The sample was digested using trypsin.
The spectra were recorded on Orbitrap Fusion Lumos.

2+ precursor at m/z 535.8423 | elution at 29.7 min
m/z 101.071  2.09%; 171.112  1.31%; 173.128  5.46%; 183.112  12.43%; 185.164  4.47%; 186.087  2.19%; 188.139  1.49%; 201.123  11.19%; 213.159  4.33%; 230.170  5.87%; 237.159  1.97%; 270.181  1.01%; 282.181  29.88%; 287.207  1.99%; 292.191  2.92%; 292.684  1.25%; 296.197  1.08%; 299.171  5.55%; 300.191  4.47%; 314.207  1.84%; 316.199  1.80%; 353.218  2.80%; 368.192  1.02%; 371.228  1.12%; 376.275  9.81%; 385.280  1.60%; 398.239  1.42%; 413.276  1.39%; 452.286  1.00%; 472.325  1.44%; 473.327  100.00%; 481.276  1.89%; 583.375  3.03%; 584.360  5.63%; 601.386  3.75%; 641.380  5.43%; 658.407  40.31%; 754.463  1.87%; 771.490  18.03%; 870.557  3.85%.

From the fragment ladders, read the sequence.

Neutral precursor mass: 1069.670 Da, from m/z 535.8423 at charge 2+.

Stepping through the y ions from the C-terminus, beginning from water plus a proton (19.018):
y1 376.275: +357.257 = K(+229.16)
y2 473.327: +97.052 = P
y3 601.386: +128.059 = Q
y4 658.407: +57.021 = G
y5 771.490: +113.083 = L/I
y6 870.557: +99.067 = V
From the end of the y ladder to the whole peptide (MH+): 200.12 = a gap that could be L/I + S, or T + V

The b series is read from the N-terminus and starts from a proton (1.007):
b2 201.123: +200.116 = a gap that could be L/I + S, or T + V
b3 300.191: +99.068 = V
b4 413.276: +113.085 = L/I

That gives <200.116>VLGQPK(+229.16); these steps do not settle the rest. L stands for leucine or isoleucine, which have the same mass.

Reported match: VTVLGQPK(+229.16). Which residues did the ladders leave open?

- VT: calculated 200.116, observed 200.116
Calculated mass 1069.670 Da; observed 1069.670 Da.

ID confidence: 99%
Fragment ions:
101.07 imm(Q)
171.11 internal LG
173.13 a2
183.11 b2-H2O
185.16 internal VL-CO
186.09 internal GQ
201.12 b2
213.16 internal VL
230.17 tag ion
270.18 internal VLG
282.18 b3-H2O
296.20 internal TVL-H2O
299.17 internal LGQ
300.19 b3
314.21 internal TVL
371.23 internal TVLG
376.28 y1
385.28 a4
398.24 internal VLGQ
413.28 b4
452.29 b5-H2O
473.33 y2
583.38 y3-H2O
584.36 y3-NH3
601.39 y3
641.38 y4-NH3
658.41 y4
754.46 y5-NH3
771.49 y5
870.56 y6